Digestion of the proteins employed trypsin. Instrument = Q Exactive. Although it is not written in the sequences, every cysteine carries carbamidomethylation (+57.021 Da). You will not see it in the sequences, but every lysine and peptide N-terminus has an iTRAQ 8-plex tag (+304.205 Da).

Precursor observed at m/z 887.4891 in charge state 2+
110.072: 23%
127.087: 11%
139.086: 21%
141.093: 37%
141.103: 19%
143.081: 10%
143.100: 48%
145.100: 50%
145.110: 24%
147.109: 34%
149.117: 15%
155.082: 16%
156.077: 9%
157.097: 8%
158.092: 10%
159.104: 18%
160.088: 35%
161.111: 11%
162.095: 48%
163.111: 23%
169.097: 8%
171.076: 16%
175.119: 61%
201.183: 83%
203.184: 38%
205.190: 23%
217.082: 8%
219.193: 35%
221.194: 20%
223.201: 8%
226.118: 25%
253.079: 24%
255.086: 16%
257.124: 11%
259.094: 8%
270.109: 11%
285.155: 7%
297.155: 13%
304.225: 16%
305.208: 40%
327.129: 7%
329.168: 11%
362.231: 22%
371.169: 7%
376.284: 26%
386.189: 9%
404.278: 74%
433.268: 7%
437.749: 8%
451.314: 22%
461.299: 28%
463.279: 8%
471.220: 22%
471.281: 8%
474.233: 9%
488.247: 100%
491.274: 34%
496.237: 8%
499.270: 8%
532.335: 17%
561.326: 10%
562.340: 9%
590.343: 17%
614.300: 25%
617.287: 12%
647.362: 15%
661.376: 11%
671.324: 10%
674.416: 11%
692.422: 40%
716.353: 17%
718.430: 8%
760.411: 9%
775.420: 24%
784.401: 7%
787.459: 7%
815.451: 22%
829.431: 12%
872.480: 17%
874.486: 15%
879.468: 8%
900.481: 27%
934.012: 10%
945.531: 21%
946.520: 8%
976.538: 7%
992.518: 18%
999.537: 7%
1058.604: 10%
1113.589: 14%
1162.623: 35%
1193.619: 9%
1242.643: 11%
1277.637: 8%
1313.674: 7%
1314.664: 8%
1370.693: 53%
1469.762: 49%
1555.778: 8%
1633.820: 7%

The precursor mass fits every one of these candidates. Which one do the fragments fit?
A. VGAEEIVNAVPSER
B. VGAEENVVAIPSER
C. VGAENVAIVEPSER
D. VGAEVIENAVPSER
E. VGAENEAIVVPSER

Answer C: VGAENVAIVEPSER.

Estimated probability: 0.99
Matched peaks: 175.119 (y1) | 488.247 (y4) | 617.287 (y5) | 716.353 (y6) | 829.431 (y7) | 900.481 (y8) | 999.537 (y9) | 1113.589 (y10) | 1242.643 (y11) | 1313.674 (y12) | 1370.693 (y13) | 404.278 (b1) | 461.299 (b2) | 532.335 (b3) | 661.376 (b4) | 775.420 (b5) | 874.486 (b6) | 945.531 (b7) | 1058.604 (b8) | 158.092 (y1-NH3) | 471.220 (y4-NH3) | 491.274 (y9-H2O 2+) | 376.284 (a1) | 285.155 (internal NVA) | 305.208 (whole tag)